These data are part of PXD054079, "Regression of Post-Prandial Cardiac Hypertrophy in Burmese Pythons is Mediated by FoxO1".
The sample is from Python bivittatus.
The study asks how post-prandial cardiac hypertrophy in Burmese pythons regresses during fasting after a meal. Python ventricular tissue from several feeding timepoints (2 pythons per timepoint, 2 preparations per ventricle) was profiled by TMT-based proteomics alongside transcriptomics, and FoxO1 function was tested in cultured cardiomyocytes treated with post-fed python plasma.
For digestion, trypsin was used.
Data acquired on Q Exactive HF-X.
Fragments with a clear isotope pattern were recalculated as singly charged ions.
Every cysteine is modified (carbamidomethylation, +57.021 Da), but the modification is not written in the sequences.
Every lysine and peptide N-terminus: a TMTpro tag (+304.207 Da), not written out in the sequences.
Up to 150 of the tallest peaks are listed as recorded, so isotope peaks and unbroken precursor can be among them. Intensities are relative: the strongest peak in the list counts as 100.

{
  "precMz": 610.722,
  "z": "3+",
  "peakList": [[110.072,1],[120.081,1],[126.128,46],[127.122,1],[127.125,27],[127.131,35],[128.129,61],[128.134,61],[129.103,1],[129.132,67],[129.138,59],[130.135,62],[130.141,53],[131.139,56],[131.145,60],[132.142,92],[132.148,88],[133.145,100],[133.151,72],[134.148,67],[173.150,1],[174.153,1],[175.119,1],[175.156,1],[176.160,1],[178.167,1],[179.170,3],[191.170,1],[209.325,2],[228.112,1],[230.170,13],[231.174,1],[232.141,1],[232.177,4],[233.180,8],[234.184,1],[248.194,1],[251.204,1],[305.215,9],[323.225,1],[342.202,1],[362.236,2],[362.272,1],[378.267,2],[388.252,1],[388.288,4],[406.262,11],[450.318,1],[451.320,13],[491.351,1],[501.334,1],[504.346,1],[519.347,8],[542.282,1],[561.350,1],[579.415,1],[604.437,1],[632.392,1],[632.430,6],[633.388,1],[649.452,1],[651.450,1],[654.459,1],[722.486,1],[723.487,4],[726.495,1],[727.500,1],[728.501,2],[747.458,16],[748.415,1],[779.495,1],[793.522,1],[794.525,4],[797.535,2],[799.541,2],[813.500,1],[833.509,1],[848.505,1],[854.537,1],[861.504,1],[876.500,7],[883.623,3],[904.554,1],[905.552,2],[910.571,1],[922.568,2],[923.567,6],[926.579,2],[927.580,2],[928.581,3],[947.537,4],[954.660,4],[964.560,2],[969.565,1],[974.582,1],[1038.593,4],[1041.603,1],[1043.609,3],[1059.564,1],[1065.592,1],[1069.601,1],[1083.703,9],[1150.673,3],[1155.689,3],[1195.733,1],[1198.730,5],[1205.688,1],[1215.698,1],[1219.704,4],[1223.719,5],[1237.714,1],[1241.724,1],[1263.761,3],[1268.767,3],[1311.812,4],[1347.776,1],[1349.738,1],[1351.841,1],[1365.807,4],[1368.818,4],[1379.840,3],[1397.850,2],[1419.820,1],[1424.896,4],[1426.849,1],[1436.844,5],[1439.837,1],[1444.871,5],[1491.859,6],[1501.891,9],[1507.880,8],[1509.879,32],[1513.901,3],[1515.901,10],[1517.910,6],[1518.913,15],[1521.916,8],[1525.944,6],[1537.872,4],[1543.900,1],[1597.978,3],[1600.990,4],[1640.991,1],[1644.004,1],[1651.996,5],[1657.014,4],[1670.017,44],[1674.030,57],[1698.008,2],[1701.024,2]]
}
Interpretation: TLLDEAKK (high, 99%)
Modified residues: only the fixed ones | Backbone bonds with an ion: 7 of 7 | From protein: Laminin subunit beta-1 isoform X1 (LAMB1, A0A9F2N2G9) | Protein positions: 1572-1579 | Order taken from the database: none
Fragment matches: reporter ion 126.128; reporter ion 127.122; reporter ion 127.125; reporter ion 127.131; reporter ion 128.129; reporter ion 128.134; reporter ion 129.132; reporter ion 129.138; reporter ion 130.135; reporter ion 130.141; reporter ion 131.139; reporter ion 131.145; reporter ion 132.142; reporter ion 132.148; reporter ion 133.145; reporter ion 133.151; reporter ion 134.148; whole tag 305.215; LLD internal 342.202; a1 378.267; b1 406.262; y1 451.320; a2 491.351; b2-H2O 501.334; b2 519.347; a3 604.437; b3 632.430; EAK internal 633.388; b4 747.458; DEAK internal 748.415; a5 848.505; b5 876.500; y2 883.623; b6 947.537; y3 954.660; y4 1083.703; y5 1198.730; y6 1311.812; a7 1351.841; b7 1379.840; y7 1424.896